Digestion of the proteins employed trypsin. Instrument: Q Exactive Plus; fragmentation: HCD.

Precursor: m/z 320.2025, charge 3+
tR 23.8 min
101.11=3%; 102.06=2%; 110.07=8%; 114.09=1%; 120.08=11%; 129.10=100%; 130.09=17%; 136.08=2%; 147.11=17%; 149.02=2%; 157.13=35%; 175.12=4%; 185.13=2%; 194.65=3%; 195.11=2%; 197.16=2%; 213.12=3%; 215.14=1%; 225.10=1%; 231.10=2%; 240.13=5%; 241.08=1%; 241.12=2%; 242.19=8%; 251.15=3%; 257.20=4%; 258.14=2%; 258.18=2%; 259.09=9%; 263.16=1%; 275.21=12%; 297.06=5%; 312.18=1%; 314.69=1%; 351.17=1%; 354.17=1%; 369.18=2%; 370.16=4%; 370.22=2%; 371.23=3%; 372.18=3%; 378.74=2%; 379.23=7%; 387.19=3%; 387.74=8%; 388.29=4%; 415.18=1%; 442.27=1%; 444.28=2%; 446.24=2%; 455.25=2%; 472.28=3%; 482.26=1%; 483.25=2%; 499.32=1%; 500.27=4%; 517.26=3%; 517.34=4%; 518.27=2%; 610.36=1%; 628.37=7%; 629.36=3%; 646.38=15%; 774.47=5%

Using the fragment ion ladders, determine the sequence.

The precursor sits at m/z 320.2025 with charge 3+, so the neutral mass is 957.586 Da.

Reading from the C-terminal end, the y series starts at water plus a proton (19.018):
y1 147.11: +128.09 = K
y2 275.21: +128.10 = K
y3 388.29: +113.08 = L/I
y5 646.38: +258.09 = perhaps E + E
y6 774.47: +128.09 = K
Step from the final y ion to the whole peptide (MH+): 184.12 = perhaps A + L/I (order unknown)

b series from the N-terminal end, starting value H+ (1.007):
b2 185.13: +184.12 = perhaps A + L/I (order unknown)
b4 442.27: +257.14 = perhaps E + K, or R + T (order unknown)

From b 442.27, y 646.38 and the neutral mass: 129.05 = E
From b 442.27, y 388.29 and the neutral mass: 129.04 = E

Sequence with mass gaps: [184.12 Da]KEELKK. Mass does not tell L from I, so L stands for either.

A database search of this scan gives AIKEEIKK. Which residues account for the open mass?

AI accounts for the 184.12 gap (calc. 184.121).
Peptide mass: 957.586 Da (calculated).

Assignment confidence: 99%
Peak assignments: imm K (101.11) | imm E (102.06) | y1-H2O (129.10) | y1-NH3 (130.09) | y1 (147.11) | a2 (157.13) | b2 (185.13) | y3^2+ (194.65) | b4-NH3^2+ (213.12) | internal EE-CO (231.10) | internal KE-H2O (240.13) | internal EE-H2O (241.08) | internal IK (242.19) | y2-H2O (257.20) | internal KE (258.14) | y2-NH3 (258.18) | internal EE (259.09) | y2 (275.21) | y5-H2O^2+ (314.69) | internal EEI-H2O (354.17) | internal KEE-H2O (369.18) | internal IKE (371.23) | internal EEI (372.18) | y6-H2O^2+ (378.74) | y6-NH3^2+ (379.23) | internal KEE (387.19) | y6^2+ (387.74) | y3 (388.29) | b4 (442.27) | y7^2+ (444.28) | y4-H2O (499.32) | internal IKEE (500.27) | y5-H2O (628.37) | y5 (646.38) | y6 (774.47)